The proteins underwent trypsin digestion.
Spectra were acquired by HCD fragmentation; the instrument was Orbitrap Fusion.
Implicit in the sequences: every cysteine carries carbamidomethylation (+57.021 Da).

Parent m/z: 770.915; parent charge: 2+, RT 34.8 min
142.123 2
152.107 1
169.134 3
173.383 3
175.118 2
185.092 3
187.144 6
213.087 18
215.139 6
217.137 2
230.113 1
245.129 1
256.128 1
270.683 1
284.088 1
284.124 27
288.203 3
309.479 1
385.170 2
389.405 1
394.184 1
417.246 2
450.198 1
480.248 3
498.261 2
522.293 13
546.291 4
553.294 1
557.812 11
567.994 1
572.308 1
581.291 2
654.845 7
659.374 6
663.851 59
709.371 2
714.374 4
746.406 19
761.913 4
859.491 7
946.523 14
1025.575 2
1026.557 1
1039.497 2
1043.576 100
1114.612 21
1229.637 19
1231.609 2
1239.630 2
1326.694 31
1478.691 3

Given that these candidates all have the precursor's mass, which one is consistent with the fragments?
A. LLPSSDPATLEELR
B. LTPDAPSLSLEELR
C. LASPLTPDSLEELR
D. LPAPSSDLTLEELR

Answer: B (LTPDAPSLSLEELR). b and y ion matches: 6 for A, 18 for B, 7 for C and 7 for D.

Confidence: 99%
Explained peaks: 175.12 is y(1); 185.09 is PS internal; 187.14 is a(2); 213.09 is PD internal; 215.14 is b(2); 256.13 is APS internal; 284.12 is PDA internal; 288.20 is y(2); 385.17 is TPDA internal; 417.25 is y(3); 480.25 is b(5)-H2O; 498.26 is b(5); 522.29 is y(9) 2+; 546.29 is y(4); 557.81 is y(10) 2+; 581.29 is PDAPSL internal; 654.85 is y(12)-H2O 2+; 659.37 is y(5); 663.85 is y(12) 2+; 714.37 is y(13) 2+; 746.41 is y(6); 761.91 is parent-H2O 2+; 859.49 is y(7); 946.52 is y(8); 1026.56 is y(9)-NH3; 1043.58 is y(9); 1114.61 is y(10); 1229.64 is y(11); 1326.69 is y(12)